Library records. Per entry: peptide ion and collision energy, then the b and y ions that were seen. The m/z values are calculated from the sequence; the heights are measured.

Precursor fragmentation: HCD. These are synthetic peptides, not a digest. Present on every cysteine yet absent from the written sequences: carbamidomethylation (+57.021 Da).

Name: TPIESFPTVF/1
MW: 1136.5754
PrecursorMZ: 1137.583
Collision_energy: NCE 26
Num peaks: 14
199.1077 8 b2+
265.1547 5 y2+
312.1918 9 b3+
441.2344 34 b4+
463.2551 97 y4+
528.2664 42 b5+
610.3235 33 y5+
675.3348 100 b6+
697.3555 6 y6+
772.3876 8 b7+
826.3981 5 y7+
873.4352 16 b8+
972.5037 56 b9+
1036.5350 3 y9+

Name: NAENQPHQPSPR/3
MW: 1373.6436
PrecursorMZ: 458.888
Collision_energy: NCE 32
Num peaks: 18
175.1190 3 y1+
186.0873 16 b2+
228.6319 3 y4++
272.1717 9 y2+
315.1299 6 b3+
359.2037 6 y3+
361.1906 14 y6++
409.7170 54 y7++
456.2565 100 y4+
473.7463 2 y8++
530.7678 15 y9++
584.3151 32 y5+
595.2891 12 y10++
600.7733 4 b11++
630.8076 12 y11++
721.3740 16 y6+
818.4268 72 y7+
946.4854 3 y8+

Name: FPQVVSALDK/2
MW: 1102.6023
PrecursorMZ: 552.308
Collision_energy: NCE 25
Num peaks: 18
147.1128 3 y1+
245.1284 10 b2+
262.1397 4 y2+
316.6843 1 y6++
373.1870 5 b3+
375.2238 2 y3+
430.2478 5 y8++
446.2609 2 y4+
472.2554 6 b4+
478.7742 100 y9++
533.2930 10 y5+
571.3239 3 b5+
632.3614 15 y6+
731.4298 14 y7+
842.4771 4 b8+
859.4883 17 y8+
956.5411 3 y9+
957.5040 2 b9+

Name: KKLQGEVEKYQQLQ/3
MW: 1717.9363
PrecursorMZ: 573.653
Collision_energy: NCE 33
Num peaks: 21
129.1022 23 b2++
147.0764 100 y1+
257.1972 6 b2+
260.1605 21 y2+
342.7056 3 b6++
370.2813 5 b3+
388.2191 1 y3+
392.2398 2 b7++
456.7611 3 b8++
498.3398 3 b4+
520.8086 2 b9++
602.3402 3 b10++
666.3695 11 b11++
684.4039 5 b6+
730.3988 13 b12++
783.4723 4 b7+
786.9409 7 b13++
807.4359 1 y6+
912.5149 5 b8+
936.4785 1 y7+
1040.6099 1 b9+

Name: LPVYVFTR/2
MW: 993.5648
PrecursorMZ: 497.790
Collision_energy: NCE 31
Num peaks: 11
175.1190 5 y1+
211.1441 22 b2+
276.1666 2 y2+
310.2125 7 b3+
423.2350 15 y3+
441.2476 98 y7++
473.2758 2 b4+
522.3035 28 y4+
685.3668 100 y5+
784.4352 54 y6+
881.4880 22 y7+

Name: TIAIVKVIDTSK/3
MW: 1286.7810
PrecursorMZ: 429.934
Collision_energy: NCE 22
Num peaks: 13
215.1390 12 b2+
286.1761 2 b3+
335.1925 3 y3+
395.7371 1 y7++
445.2713 5 y8++
450.2195 1 y4+
501.8133 5 y9++
537.3319 100 y10++
563.3035 2 y5+
593.8739 5 y11++
662.3719 3 y6+
790.4669 2 y7+
889.5353 1 y8+